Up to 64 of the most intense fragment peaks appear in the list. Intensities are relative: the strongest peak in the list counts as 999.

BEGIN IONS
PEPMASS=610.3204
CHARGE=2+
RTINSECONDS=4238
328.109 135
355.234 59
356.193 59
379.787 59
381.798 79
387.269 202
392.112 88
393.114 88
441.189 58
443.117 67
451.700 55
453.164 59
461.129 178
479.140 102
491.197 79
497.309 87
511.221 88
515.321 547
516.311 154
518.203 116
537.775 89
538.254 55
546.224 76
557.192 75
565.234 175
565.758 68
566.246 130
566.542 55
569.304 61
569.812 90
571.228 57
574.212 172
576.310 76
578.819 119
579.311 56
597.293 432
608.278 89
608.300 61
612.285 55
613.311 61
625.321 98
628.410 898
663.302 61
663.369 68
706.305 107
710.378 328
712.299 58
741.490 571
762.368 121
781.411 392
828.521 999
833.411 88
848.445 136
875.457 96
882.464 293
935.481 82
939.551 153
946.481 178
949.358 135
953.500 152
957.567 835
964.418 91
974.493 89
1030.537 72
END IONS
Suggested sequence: DM[Oxidation]ESILQLVR (99%)
Modified residues: oxidation on M2 | Molecular formula: C51H90N14O18S | Precursor mass error: -1.3 ppm | Share of listed intensity explained: 47% | Bonds covered: 6 of 9 | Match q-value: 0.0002 | Protein match: ATP-dependent (S)-NAD(P)H-hydrate dehydratase (NAXD, E1BNQ4) | Position in protein: 31-40 | Order not shown by the fragments: D1-M2, L8-R10
Annotation: 828.52 y7; 628.41 y5; 957.57 y8; 741.49 y6; 515.32 y4; 387.27 y3; 461.13 b4-18; 574.21 b5-18; 939.55 y8-18; 328.11 b3-64; 479.14 b4; 392.11 b3; 355.23 int. ILQ

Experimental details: Species: Bos taurus. Conditions of this sample: strain: Holstein (donor dams); material: pooled embryos; setting: developed in vivo; time: 8-12 cell stage. Protein cleavage by trypsin. Measured on timsTOF Pro.